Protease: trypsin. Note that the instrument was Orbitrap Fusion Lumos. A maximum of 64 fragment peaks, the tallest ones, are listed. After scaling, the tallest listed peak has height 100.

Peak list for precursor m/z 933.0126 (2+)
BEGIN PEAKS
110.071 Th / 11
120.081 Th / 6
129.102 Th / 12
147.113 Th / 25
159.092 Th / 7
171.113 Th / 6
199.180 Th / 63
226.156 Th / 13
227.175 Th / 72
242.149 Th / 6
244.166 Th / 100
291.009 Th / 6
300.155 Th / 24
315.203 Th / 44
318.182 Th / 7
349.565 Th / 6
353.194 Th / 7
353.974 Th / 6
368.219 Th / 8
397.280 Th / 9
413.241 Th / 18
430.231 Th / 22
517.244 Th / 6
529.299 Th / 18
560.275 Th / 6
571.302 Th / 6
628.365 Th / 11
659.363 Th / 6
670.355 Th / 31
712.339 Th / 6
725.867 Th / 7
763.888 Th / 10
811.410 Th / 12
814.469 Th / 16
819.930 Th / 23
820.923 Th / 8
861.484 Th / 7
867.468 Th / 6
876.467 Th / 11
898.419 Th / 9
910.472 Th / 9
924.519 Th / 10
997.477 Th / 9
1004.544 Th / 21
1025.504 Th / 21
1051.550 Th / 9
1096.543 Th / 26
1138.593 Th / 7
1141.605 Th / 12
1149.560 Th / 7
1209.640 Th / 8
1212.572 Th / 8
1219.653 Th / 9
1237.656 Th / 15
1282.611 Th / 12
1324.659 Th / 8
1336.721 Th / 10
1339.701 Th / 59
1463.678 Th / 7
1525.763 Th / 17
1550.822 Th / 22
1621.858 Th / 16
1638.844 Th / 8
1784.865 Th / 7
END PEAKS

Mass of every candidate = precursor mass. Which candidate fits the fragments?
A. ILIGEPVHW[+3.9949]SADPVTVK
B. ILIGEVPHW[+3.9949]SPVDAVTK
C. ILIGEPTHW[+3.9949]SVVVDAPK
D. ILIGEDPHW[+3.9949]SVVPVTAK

Option C. Matches (b and y ions) = 9 for A, 9 for B, 25 for C and 9 for D.

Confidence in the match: 0.90
Peak annotations:
immonium H	110.071
y1-H2O	129.102
y1	147.113
immonium W	159.092
int. IG	171.113
a2	199.180
y2-H2O	226.156
b2	227.175
y2	244.166
int. IGE	300.155
y3	315.203
b4	397.280
int. LIGE	413.241
y4	430.231
y5	529.299
y10²⁺	571.302
y6	628.365
y12²⁺	670.355
int. PTHW[+3.9949]SV	712.339
y13-H2O²⁺	725.867
y15-NH3²⁺	811.410
y8	814.469
y15²⁺	819.930
b8	861.484
y16-H2O²⁺	867.468
y16²⁺	876.467
y9	1004.544
b9	1051.550
b10	1138.593
y10	1141.605
b11-H2O	1219.653
b11	1237.656
b12	1336.721
y12	1339.701
y14	1525.763
b14	1550.822
b15	1621.858
y15	1638.844